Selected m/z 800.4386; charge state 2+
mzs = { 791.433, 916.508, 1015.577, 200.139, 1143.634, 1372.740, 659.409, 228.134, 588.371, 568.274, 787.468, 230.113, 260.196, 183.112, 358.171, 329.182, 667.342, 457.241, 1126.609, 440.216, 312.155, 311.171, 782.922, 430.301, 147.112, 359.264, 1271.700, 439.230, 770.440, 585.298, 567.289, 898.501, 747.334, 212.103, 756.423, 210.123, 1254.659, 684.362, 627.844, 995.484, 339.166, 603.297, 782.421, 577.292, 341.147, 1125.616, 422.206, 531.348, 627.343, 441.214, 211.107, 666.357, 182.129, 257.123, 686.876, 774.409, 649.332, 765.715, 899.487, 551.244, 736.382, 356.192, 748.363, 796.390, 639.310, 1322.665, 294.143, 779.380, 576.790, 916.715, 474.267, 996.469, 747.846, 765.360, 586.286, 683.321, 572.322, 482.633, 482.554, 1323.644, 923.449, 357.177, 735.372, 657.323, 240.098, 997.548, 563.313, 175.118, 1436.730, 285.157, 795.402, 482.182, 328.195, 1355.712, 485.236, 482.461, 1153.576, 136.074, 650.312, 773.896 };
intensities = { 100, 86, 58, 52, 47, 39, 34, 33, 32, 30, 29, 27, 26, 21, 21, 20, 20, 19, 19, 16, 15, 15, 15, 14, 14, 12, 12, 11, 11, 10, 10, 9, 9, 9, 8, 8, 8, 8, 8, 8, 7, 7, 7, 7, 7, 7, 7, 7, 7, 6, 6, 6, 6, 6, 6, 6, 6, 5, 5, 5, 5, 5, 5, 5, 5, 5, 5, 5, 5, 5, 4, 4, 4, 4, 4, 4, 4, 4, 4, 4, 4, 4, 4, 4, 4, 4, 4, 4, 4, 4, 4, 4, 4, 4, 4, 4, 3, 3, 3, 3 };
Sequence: QVTQQVEQAGTAVLK
Assignment confidence: 99%
Competing matches: none in contention
Mods: none; Elemental formula: C68H118N20O24; Precursor error: -0.1 ppm; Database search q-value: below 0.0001; Residues the ladder does not order: Q1-V2
Fragment ions:
147.11	y1
260.20	y2
359.26	y3
430.30	y4
531.35	y5
588.37	y6
659.41	y7
787.47	y8
916.51	y9
1015.58	y10
1143.63	y11
572.32	y11 2+
1271.70	y12
1372.74	y13
686.88	y13 2+
228.13	b2
329.18	b3
457.24	b4
585.30	b5
684.36	b6
770.44	y8-NH3
898.50	y9-H2O
899.49	y9-NH3
1125.62	y11-H2O
1126.61	y11-NH3
563.31	y11-H2O 2+
1254.66	y12-NH3
627.34	y12-H2O 2+
1355.71	y13-NH3
210.12	b2-H2O
211.11	b2-NH3
311.17	b3-H2O
312.16	b3-NH3
439.23	b4-H2O
440.22	b4-NH3
567.29	b5-H2O
568.27	b5-NH3
666.36	b6-H2O
667.34	b6-NH3
795.40	b7-H2O
796.39	b7-NH3
923.45	b8-H2O
995.48	b9-NH3
1322.67	b13-H2O
1323.64	b13-NH3
1436.73	b14-NH3
200.14	a2
791.43	prec-H2O 2+
212.10	int TQ-H2O
230.11	int TQ
257.12	int QQ
339.17	int QVE-H2O
356.19	int QQV
357.18	int QVE
358.17	int TQQ
485.24	int QQVE
627.84	y12-H2O 2+ isotope

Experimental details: Anaerobic cultures treated 4 h with 50 µM urolithin M6 or DMSO; cells pelleted, PBS-washed, sonicated in Tris/NaCl lysis buffer with protease inhibitors; soluble proteins analysed by untargeted LC-MS/MS on an Orbitrap Fusion. Sample details: material: cell lysate; treatment: vehicle (DMSO); time: 4 h. The digesting enzyme was trypsin. The mass spectrometer was Orbitrap Fusion.